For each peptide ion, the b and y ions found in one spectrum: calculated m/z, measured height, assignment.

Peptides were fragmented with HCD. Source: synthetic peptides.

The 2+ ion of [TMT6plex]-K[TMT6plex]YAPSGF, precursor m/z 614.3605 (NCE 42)
166.086	51 <y1>
223.108	24 <y2>
310.140	27 <y3>
407.193	82 <y4>
459.794	22 <b4^2+>
478.230	16 <y5>
503.310	53 <b5^2+>
531.821	20 <b6^2+>
587.428	100 <b1>
750.491	51 <b2>
821.529	36 <b3>

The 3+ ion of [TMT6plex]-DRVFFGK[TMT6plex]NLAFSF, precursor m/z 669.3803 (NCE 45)
166.086	100 <y1>
251.153	36 <b2^2+>
253.118	58 <y2>
300.687	6 <b3^2+>
345.197	32 <b1>
374.221	6 <b4^2+>
447.755	3 <b5^2+>
476.266	3 <b6^2+>
501.298	16 <b2>
600.367	6 <b3>
654.895	18 <b7^2+>
711.917	89 <b8^2+>
747.435	6 <b4>
768.459	25 <b9^2+>
803.977	12 <b10^2+>
894.503	5 <b5>
951.525	21 <b6>
1422.826	4 <b8>

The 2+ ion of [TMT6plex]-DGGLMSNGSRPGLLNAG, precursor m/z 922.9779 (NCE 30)
261.119	6 <y3>
345.197	100 <b1>
402.219	15 <b2>
459.240	23 <b3>
572.324	44 <b4>
602.801	43 <b10^2+>
641.362	38 <y7>
679.838	4 <b12^2+>
703.365	42 <b5>
736.380	16 <b13^2+>
790.397	20 <b6>
792.922	21 <b14^2+>
797.463	6 <y8>
849.943	47 <b15^2+>
884.495	8 <y9>
885.462	37 <b16^2+>
904.440	24 <b7>
941.516	19 <y10>
961.461	6 <b8>
1048.493	11 <b9>
1055.559	14 <y11>
1142.591	27 <y12>
1204.594	10 <b10>
1273.632	27 <y13>
1386.716	6 <y14>
1443.737	9 <y15>
1500.759	52 <y16>

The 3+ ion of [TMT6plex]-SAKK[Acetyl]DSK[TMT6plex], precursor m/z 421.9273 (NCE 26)
258.671	2 <b3^2+>
343.724	19 <b4^2+>
374.724	29 <y4^2+>
376.276	27 <y1>
401.237	23 <b5^2+>
444.753	1 <b6^2+>
463.308	98 <y2>
516.334	47 <b3>
578.335	100 <y3>
686.440	3 <b4>
748.440	10 <y4>

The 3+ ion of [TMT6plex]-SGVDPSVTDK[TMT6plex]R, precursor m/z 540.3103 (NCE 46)
175.119	31 <y1>
266.692	75 <y2^2+>
317.202	11 <b1>
324.206	3 <y3^2+>
374.224	22 <b2>
374.729	1 <y4^2+>
424.264	1 <y5^2+>
467.780	2 <y6^2+>
473.292	24 <b3>
516.306	42 <y7^2+>
532.377	18 <y2>
588.319	100 <b4>
647.404	1 <y3>
685.372	2 <b5>
748.451	4 <y4>
772.404	7 <b6>
847.520	2 <y5>
871.472	1 <b7>
934.552	4 <y6>
1031.605	8 <y7>
1087.547	2 <b9>

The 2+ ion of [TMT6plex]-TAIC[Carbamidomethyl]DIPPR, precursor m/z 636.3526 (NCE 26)
175.119	7 <y1>
272.172	1 <y2>
331.218	4 <b1>
369.224	17 <y3>
402.255	3 <b2>
482.309	100 <y4>
515.339	5 <b3>
597.336	1 <y5>
675.370	2 <b4>
757.366	2 <y6>
790.397	98 <b5>
870.450	2 <y7>
903.481	19 <b6>
941.487	4 <y8>

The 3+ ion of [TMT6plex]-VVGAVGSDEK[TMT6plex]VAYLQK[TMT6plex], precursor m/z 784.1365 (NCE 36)
329.239	100 <b1>
376.276	59 <y1>
428.307	38 <b2>
485.328	18 <b3>
504.334	29 <y2>
556.366	26 <b4>
617.418	21 <y3>
654.426	15 <y7^2+>
655.434	21 <b5>
700.911	24 <b10^2+>
712.456	3 <b6>
718.948	44 <y8^2+>
750.445	18 <b11^2+>
780.482	15 <y4>
785.964	21 <b12^2+>
799.488	3 <b7>
819.977	3 <y10^2+>
848.488	12 <y11^2+>
851.519	21 <y5>
867.496	12 <b13^2+>
898.022	6 <y12^2+>
914.514	18 <b8>
924.038	6 <b14^2+>
933.540	6 <y13^2+>
950.587	9 <y6>
962.051	18 <y14^2+>
988.067	6 <b15^2+>
1011.585	21 <y15^2+>
1043.557	3 <b9>

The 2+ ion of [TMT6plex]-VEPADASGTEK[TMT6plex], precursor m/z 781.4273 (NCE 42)
329.239	86 <b1>
376.276	65 <y1>
458.281	100 <b2>
505.318	28 <y2>
555.334	7 <b3>
606.366	10 <y3>
626.371	6 <b4>
663.387	30 <y4>
741.398	48 <b5>
750.419	25 <y5>
812.435	10 <b6>
821.457	41 <y6>
899.467	5 <b7>
1104.573	29 <y9>
1233.616	11 <y10>

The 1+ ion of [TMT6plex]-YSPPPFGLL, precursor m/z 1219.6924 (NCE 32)
393.234	42 <b1>
449.276	2 <y4>
480.266	90 <b2>
546.329	20 <y5>
577.318	15 <b3>
643.381	94 <y6>
674.371	6 <b4>
740.434	100 <y7>
827.466	7 <y8>
918.492	3 <b6>
975.514	6 <b7>
1088.598	3 <b8>

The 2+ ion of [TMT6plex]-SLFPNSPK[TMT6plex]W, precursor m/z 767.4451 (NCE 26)
317.202	19 <b1>
430.286	44 <b2>
479.271	4 <y6^2+>
552.806	3 <y7^2+>
562.355	2 <y2>
577.355	100 <b3>
609.348	2 <y8^2+>
659.408	31 <y3>
665.400	43 <b8^2+>
674.407	19 <b4>
746.440	15 <y4>
788.450	7 <b5>
860.483	5 <y5>
875.482	13 <b6>
957.536	81 <y6>
1104.604	18 <y7>
1217.688	7 <y8>